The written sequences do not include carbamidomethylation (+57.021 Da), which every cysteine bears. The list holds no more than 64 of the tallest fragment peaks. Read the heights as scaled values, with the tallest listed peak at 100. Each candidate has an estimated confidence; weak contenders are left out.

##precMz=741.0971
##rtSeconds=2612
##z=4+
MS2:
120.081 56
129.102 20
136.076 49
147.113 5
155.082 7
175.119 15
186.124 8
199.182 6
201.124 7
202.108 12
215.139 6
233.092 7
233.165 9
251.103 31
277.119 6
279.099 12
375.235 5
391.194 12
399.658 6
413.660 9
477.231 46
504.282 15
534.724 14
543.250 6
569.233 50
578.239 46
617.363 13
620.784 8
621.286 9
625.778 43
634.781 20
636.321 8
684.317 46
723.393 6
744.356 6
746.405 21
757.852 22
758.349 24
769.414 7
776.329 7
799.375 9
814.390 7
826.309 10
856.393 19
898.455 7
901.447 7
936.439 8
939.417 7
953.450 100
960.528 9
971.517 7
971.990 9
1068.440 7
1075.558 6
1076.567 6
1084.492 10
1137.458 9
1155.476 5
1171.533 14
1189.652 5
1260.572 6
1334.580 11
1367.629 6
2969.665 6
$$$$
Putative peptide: HSHEGDYLESIVFIYSMPGYTCSIR, 99%
Monoisotopic mass: 2960.3473 Da; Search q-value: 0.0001; Species: Homo sapiens; Residues whose order the peaks leave open: H1-Y7, L8-E9, T21-C22, S23-I24
Matched peaks:
| m/z | ion |
|---|---|
| 120.081 | imm(F) |
| 136.076 | imm(Y) |
| 155.082 | int. PG |
| 175.119 | y1 |
| 201.124 | int. SI |
| 233.092 | int. YS-H2O |
| 251.103 | int. YS |
| 279.099 | int. DY |
| 375.235 | y3 |
| 391.194 | y6-H2O 2+ |
| 413.660 | b7 2+ |
| 477.231 | y8 2+ |
| 534.724 | b9 2+ |
| 569.233 | b10-H2O 2+ |
| 578.239 | b10 2+ |
| 625.778 | b11-H2O 2+ |
| 634.781 | b11 2+ |
| 636.321 | y5 |
| 684.317 | b12 2+ |
| 757.852 | b13 2+ |
| 758.349 | b13 2+ 13C |
| 799.375 | y6 |
| 814.390 | b14 2+ |
| 826.309 | b7 |
| 856.393 | y7 |
| 936.439 | y8-NH3 |
| 953.450 | y8 |
| 1068.440 | b9 |
| 1084.492 | y9 |
| 1137.458 | b10-H2O |
| 1155.476 | b10 |
| 1171.533 | y10 |
| 1334.580 | y11 |
| 1367.629 | b12 |

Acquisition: Biological source: Homo sapiens. Recorded for this sample: strain: A431; treatment: BH3-mimetic cocktail (ABT-737 plus S63845); dose: 2.5 µM ABT-737, 0.5 µM S63845. Proteolysis: trypsin. Fragmentation: HCD; instrument: Orbitrap Eclipse.